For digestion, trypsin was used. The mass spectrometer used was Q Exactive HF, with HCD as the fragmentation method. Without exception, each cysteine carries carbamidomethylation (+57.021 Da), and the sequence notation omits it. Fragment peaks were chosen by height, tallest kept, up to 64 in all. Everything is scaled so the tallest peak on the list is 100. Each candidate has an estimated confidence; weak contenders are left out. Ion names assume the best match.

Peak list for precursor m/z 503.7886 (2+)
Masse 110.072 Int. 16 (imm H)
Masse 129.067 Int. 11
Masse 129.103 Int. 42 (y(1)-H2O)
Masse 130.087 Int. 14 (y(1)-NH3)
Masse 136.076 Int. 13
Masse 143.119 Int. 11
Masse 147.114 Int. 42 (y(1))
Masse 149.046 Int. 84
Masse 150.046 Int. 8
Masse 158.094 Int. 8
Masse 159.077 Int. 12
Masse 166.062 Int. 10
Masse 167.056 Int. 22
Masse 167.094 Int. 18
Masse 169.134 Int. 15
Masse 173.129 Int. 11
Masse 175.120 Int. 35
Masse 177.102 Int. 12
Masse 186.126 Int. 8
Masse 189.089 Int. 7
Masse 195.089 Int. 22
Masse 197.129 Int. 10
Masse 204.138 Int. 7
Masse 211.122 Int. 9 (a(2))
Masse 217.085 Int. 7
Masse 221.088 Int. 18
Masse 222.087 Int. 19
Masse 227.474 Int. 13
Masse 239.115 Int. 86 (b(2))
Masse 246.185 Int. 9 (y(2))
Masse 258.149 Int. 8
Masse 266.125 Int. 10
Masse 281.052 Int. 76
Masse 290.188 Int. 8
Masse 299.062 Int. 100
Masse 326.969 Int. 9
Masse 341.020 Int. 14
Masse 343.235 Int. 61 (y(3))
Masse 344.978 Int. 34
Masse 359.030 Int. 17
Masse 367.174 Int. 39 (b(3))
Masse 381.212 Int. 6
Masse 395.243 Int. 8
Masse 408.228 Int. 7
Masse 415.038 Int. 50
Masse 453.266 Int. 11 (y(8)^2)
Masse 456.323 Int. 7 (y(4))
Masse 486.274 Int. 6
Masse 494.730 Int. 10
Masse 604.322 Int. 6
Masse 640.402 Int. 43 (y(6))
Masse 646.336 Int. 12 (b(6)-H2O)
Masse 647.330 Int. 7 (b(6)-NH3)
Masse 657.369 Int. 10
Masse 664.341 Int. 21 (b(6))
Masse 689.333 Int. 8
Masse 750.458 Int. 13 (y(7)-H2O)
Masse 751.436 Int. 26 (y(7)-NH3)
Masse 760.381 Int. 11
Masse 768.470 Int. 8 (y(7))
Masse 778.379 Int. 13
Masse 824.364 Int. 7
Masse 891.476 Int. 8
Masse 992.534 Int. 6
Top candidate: THQPSIPVK
Certainty: 99%
Other contenders: -
Elemental formula: C45H75N13O13 | Matched intensity: 36% | Bonds covered: 7 of 8 | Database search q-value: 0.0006 | Precursor neutral mass: 1005.563 Da